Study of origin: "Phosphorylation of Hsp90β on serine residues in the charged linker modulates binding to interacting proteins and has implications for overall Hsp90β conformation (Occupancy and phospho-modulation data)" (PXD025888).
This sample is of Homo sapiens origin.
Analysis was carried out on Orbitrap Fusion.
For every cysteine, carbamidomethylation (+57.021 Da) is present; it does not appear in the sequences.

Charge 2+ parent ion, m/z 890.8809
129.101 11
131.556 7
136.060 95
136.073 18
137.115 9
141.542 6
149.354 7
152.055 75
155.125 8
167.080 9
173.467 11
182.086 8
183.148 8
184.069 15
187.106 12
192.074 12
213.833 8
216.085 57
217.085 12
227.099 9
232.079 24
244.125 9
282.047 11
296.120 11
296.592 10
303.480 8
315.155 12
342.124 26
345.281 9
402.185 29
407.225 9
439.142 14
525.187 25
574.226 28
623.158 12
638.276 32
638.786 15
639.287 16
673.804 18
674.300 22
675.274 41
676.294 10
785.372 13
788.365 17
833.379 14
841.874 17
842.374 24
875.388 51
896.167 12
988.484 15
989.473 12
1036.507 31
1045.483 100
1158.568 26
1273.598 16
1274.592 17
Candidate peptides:
#1 NS[+79.9663]PEDLGLSLTGDSCK[+8.0142] | 99%
Modified residues: phosphorylation on S2 and a heavy SILAC label on K16
Molecular formula: C62[13C]6H114N17[15N]2O32PS
Theoretical neutral mass: 1779.7478 Da
Precursor error: -0.3 ppm
Protein: TP53-binding protein 1 (TP53BP1, Q12888)
Protein positions: 499-514
Order not shown by the fragments: N1-S2, P3-E4, G12-D13
Ion assignments:
y_1+ 155.13
y_2+ 315.16
y_3+ 402.19
y_5+ 574.23
y_6+ 675.27
y_7+ 788.37
y_8+ 875.39
y_9+ 988.48
y_10+ 1045.48
y_11+ 1158.57
y_12+ 1273.60
b_2+ 282.05
b_5+ 623.16
y_1-H2O+ 137.12
b_2-H3PO4+ 184.07
b_5-H3PO4+ 525.19
b_6-H3PO4+ 638.28
precursor-H3PO4++ 841.87
internal-PED 342.12
b_6-H3PO4+ 13C 639.29
precursor-H3PO4++ 13C 842.37
y_9+ 13C 989.47
y_12+ 13C 1274.59